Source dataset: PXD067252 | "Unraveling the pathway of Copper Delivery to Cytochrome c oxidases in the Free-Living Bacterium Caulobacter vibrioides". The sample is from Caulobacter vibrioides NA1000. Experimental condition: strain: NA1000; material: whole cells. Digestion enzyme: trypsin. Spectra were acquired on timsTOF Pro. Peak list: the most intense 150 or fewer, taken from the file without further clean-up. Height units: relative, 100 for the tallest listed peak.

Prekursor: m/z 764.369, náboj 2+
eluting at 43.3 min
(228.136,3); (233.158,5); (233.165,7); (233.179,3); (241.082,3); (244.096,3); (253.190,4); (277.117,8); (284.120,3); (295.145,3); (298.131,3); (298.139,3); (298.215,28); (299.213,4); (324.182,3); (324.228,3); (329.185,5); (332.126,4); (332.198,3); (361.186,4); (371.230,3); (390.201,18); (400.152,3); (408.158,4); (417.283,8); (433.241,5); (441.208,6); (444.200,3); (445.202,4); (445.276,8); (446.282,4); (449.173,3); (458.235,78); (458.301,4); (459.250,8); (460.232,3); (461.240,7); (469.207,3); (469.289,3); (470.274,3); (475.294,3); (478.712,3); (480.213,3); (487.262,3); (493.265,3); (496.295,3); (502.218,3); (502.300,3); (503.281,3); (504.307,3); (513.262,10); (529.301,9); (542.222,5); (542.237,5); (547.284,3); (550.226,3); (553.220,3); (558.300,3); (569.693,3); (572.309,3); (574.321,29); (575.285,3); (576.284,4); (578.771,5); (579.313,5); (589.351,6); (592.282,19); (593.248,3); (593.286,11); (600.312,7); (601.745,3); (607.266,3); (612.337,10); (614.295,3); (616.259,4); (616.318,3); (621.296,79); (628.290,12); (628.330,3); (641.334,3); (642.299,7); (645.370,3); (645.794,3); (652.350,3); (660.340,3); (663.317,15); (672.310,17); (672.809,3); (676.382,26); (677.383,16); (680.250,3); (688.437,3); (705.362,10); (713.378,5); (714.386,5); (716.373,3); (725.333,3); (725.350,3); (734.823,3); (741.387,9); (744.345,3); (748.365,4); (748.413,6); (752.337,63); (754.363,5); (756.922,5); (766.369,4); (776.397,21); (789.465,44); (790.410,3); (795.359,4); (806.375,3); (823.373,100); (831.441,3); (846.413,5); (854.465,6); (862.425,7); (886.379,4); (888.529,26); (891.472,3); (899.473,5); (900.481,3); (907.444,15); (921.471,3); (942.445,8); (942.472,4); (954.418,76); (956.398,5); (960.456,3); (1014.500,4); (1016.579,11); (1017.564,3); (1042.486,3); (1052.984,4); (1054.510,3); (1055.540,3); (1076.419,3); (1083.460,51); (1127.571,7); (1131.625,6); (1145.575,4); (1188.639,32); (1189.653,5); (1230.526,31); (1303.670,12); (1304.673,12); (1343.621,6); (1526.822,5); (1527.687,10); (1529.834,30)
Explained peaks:
- 361.186: y3 +GER
- 458.235: y4 +P
- 621.296: y5 +Y
- 752.337: y6 +M
- 823.373: y7 +A
- 954.418: y8 +M
- 1083.460: y9 +E
- 542.237: y9++
- 1230.526: y10 +F
- 1343.621: y11 +L
- 672.310: y11++
- 298.215: b3 +AIL
- 445.276: b4 +F
- 574.321: b5 +E
- 705.362: b6 +M
- 776.397: b7 +A
- 907.444: b8 +M
- 441.208: y4-NH3
- 469.207: y8-NH3++
- 417.283: a4
- 277.117: FE internal
- 332.126: EMA internal
- 390.201: LFE internal
- 408.158: FEM internal
- 446.282: b4 M+1
- 672.809: y11++ M+1
Shortlist:
#1 AILFEMAMYPGER, 99%
Modified residues: none
Molecular formula: C69H106N16O19S2
Intensity explained: 49%
Precursor neutral mass: 1526.723 Da
Order taken from the database: A1-I2, G11-R13